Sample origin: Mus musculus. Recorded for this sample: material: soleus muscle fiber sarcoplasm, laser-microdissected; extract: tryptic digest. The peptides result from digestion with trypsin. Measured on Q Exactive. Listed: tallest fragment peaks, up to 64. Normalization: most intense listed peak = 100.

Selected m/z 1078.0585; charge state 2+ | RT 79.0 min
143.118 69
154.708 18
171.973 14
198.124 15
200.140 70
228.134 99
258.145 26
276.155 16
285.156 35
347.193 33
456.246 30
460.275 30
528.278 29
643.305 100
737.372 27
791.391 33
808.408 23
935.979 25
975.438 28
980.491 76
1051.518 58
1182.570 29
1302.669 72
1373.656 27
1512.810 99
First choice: [Carbamidomethyl]-LNKDDPIGNINLAMEIAEK
P(correct): 35%
Other possibilities: none
Precursor neutral mass: 2154.102 Da
Peak identities: [(143.118, "a1"), (200.140, "internal NI-CO"), (228.134, "internal NI"), (258.145, "y2-H2O"), (276.155, "y2"), (285.156, "b2"), (347.193, "y3"), (460.275, "y4"), (528.278, "b4"), (643.305, "b5"), (791.391, "y7"), (935.979, "y17 2+"), (1302.669, "y12"), (1512.810, "y14")]